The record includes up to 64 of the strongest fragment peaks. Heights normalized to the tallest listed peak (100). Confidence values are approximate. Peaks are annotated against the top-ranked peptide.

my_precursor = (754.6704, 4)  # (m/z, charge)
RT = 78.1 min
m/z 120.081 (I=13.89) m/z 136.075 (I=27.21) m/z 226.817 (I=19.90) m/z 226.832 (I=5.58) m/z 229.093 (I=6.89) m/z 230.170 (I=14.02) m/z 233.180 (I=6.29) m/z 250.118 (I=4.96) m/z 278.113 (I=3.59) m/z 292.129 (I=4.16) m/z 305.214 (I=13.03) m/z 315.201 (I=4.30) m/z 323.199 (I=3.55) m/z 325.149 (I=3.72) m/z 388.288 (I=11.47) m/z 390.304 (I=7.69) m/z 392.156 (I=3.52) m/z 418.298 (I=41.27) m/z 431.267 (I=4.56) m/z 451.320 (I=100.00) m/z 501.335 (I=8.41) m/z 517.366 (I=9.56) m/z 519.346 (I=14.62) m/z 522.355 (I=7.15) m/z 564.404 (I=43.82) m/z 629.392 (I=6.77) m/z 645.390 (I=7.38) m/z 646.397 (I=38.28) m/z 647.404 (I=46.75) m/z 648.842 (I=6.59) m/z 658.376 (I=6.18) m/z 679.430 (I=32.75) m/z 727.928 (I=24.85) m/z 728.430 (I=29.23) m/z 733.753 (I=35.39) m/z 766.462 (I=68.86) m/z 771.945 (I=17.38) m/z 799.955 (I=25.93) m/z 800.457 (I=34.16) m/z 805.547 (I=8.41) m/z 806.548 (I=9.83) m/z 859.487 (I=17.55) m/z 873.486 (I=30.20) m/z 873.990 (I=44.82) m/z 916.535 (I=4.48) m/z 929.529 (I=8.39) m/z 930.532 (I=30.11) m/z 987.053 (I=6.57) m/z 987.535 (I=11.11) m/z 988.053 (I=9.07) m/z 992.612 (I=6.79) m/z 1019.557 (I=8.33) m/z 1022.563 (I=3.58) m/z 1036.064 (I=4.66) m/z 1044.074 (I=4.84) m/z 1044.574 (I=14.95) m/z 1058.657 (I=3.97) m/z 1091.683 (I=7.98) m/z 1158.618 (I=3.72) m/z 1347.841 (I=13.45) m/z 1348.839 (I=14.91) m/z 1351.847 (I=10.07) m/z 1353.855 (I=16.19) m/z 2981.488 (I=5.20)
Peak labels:
120.081 → imm. F
136.075 → imm. Y
229.093 → internal-NN
250.118 → internal-NY-CO
278.113 → internal-NY
292.129 → internal-SGF
305.214 → cleaved tag
390.304 → a1
392.156 → internal-NNY
418.298 → b1
451.320 → y1
501.335 → b2-H2O
519.346 → b2
564.404 → y2
629.392 → b3-H2O
645.390 → internal-PDK[+304.2071]
646.397 → b6 2+
647.404 → b3
679.430 → y3
727.928 → b7 2+
728.430 → b7 2+ M+1
766.462 → y4
799.955 → b9 2+
800.457 → b9 2+ M+1
859.487 → b5
873.486 → b10 2+
873.990 → b10 2+ M+1
929.529 → y5
987.053 → b12 2+
1044.074 → b13 2+
Match: [+304.2071]-ITQPDK[+304.2071]YSGFLNNYSDLK[+304.2071]
P(correct): 0.99
Could also be: -
Mods: a TMTpro tag on the N-terminus, a TMTpro tag on K6 and a TMTpro tag on K18
Formula: C119[13C]21H218N26[15N]6O40
Theoretical neutral mass: 3014.6535 Da
Bond coverage: 14 of 17
Observed mass: 3014.652 Da
Residues the ladder does not order: P4-D5, S8-G9, L11-N12

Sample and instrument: The sample was digested using trypsin. The instrument in this experiment was Orbitrap Fusion Lumos.